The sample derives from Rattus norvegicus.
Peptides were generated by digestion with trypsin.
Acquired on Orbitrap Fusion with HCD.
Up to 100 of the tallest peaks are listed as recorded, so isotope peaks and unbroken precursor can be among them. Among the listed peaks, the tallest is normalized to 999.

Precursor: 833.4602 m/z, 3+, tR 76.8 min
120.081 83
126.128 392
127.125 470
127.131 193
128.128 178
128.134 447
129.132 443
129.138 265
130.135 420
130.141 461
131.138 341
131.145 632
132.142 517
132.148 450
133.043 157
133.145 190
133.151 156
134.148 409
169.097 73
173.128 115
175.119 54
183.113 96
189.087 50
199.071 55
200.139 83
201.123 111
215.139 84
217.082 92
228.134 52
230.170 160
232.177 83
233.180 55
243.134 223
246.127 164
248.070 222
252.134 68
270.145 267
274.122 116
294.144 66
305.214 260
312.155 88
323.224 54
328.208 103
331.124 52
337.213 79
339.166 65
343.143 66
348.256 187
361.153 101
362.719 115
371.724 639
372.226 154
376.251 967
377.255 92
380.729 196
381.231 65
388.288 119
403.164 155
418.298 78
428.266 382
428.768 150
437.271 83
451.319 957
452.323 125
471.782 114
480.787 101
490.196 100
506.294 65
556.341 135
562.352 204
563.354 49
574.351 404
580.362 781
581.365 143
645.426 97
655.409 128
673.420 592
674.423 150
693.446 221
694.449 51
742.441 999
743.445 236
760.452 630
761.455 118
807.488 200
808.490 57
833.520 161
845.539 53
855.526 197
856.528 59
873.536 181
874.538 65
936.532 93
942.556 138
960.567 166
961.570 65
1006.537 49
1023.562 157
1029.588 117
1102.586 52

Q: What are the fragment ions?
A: 451.32 = y1 +K(tmtpro), 580.36 = y2 +E, 693.45 = y3 +L, 807.49 = y4 +N, 936.53 = y5 +E, 1023.56 = y6 +S, 376.25 = b1 +(tmtpro)-A, 574.35 = b3 +PT, 673.42 = b4 +V, 760.45 = b5 +S, 873.54 = b6 +I, 960.57 = b7 +S, 562.35 = y2-H2O, 1006.54 = y6-NH3, 556.34 = b3-H2O, 655.41 = b4-H2O, 742.44 = b5-H2O, 855.53 = b6-H2O, 942.56 = b7-H2O, 1102.59 = b8-H2O, 348.26 = a1, 645.43 = a4, 845.54 = a6, 173.13 = int TV-CO, 183.11 = int TV-H2O, 189.09 = int SE-CO, 199.07 = int SE-H2O, 200.14 = int NL-CO, 201.12 = int TV, 215.14 = int LE-CO, 217.08 = int SE, 228.13 = int NL, 243.13 = int LE, 246.13 = int C(cam)L-CO, 248.07 = int SC(cam), 274.12 = int C(cam)L, 331.12 = int SEN, 343.14 = int ISC(cam)-H2O, 361.15 = int ISC(cam), 403.16 = int C(cam)LE, 490.20 = int SC(cam)LE, 133.04 = immonium C(cam), 305.21 = tag ion, 126.13 = reporter ion, 127.13 = reporter ion, 127.13 = reporter ion, 128.13 = reporter ion, 128.13 = reporter ion, 129.13 = reporter ion, 129.14 = reporter ion, 130.14 = reporter ion, 130.14 = reporter ion, 131.14 = reporter ion, 131.15 = reporter ion, 132.14 = reporter ion, 132.15 = reporter ion, 133.15 = reporter ion, 133.15 = reporter ion, 134.15 = reporter ion, 377.26 = b1 13C, 452.32 = y1 13C, 563.35 = y2-H2O 13C, 581.37 = y2 13C, 674.42 = b4 13C, 694.45 = y3 13C, 743.45 = b5-H2O 13C, 761.46 = b5 13C, 808.49 = y4 13C, 856.53 = b6-H2O 13C, 874.54 = b6 13C, 961.57 = b7 13C

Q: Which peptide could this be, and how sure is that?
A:
1. (tmtpro)-APTVSISC(cam)LELSENLEK(tmtpro), very high

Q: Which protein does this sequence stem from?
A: Proton-coupled zinc antiporter SLC30A1 (Slc30a1, Q62720), residues 461 to 477.

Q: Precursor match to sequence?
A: By calculation the m/z is 833.4604, which means an error of -0.3 ppm.